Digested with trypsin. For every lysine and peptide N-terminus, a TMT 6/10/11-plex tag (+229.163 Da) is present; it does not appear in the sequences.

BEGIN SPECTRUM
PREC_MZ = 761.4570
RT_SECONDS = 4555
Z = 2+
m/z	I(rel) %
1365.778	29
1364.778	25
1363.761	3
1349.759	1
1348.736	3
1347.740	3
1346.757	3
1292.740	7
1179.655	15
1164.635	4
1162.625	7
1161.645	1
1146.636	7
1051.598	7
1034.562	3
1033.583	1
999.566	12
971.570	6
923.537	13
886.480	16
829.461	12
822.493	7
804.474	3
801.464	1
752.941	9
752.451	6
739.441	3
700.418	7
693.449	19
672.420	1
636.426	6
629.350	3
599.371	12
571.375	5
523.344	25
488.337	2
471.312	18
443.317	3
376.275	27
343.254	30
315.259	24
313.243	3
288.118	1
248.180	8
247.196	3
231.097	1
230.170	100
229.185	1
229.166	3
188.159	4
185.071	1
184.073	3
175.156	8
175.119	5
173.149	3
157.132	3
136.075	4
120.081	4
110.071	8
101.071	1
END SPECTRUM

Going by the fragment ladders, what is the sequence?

Charge 2+ and m/z 761.4570 put the neutral mass of the precursor at 1520.899 Da.

Beginning at water plus a proton (19.018), read the y ions from the C-terminus:
y1 376.275: +357.257 = K(+229.16)
y2 523.344: +147.069 = F
y3 636.426: +113.082 = L/I
y4 693.449: +57.023 = G
y5 822.493: +129.044 = E
y6 923.537: +101.044 = T
y7 1051.598: +128.061 = Q
y8 1179.655: +128.057 = Q
How far from the last y ion to MH+? 342.25 = L/I with the terminal +229.16

b series, read from the N-terminus, starting from a proton (1.007):
b1 343.254: +342.247 = L/I with the terminal +229.16
b2 471.312: +128.058 = Q
b3 599.371: +128.059 = Q
b4 700.418: +101.047 = T
b5 829.461: +129.043 = E
b6 886.480: +57.019 = G
b7 999.566: +113.086 = L/I
b8 1146.636: +147.070 = F
Whole peptide (MH+, less water) minus the last b ion: 357.26 = K(+229.16)

For the matched peptide, IQQTEGIFK, the calculated mass is 1520.897 Da. The masses do not tell L from I, so that choice is not read from the ladders.

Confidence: very high
Assignments: 101.071 is immonium Q, 120.081 is immonium F, 230.170 is cleaved tag, 231.097 is internal TE, 288.118 is internal TEG, 315.259 is a1, 343.254 is b1, 376.275 is y1, 443.317 is a2, 471.312 is b2, 523.344 is y2, 571.375 is a3, 599.371 is b3, 636.426 is y3, 672.420 is a4, 693.449 is y4, 700.418 is b4, 752.451 is p-H2O²⁺, 752.941 is p-NH3²⁺, 801.464 is a5, 804.474 is y5-H2O, 822.493 is y5, 829.461 is b5, 886.480 is b6, 923.537 is y6, 971.570 is a7, 999.566 is b7, 1033.583 is y7-H2O, 1034.562 is y7-NH3, 1051.598 is y7, 1146.636 is b8, 1161.645 is y8-H2O, 1162.625 is y8-NH3, 1179.655 is y8